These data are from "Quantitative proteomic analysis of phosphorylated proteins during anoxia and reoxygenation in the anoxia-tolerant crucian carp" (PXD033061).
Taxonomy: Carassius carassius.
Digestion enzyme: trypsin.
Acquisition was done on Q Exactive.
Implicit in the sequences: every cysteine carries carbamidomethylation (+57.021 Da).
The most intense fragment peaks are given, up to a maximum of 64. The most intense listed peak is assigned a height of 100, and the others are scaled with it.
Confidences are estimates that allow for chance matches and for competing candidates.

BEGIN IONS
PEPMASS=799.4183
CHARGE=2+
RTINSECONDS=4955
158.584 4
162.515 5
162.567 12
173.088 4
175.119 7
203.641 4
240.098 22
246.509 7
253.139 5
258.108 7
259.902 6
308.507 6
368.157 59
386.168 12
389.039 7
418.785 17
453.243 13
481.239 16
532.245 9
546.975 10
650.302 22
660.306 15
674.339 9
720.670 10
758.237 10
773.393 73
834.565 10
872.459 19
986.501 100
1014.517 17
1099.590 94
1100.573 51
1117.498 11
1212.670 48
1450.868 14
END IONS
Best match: EQQILNVLQENNR
Assignment confidence: confident
Modifications: none
Theoretical neutral mass: 1596.8220 Da
Share of listed intensity explained: 66%
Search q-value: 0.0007
Observed mass: 1596.822 Da
Fragment assignments: y1 (175.119) | b2-H2O (240.098) | b2 (258.108) | b3-H2O (368.157) | b3 (386.168) | b4-H2O (481.239) | y4 (532.245) | y5 (660.306) | y6 (773.393) | y7 (872.459) | y8 (986.501) | y9 (1099.590) | y10 (1212.670)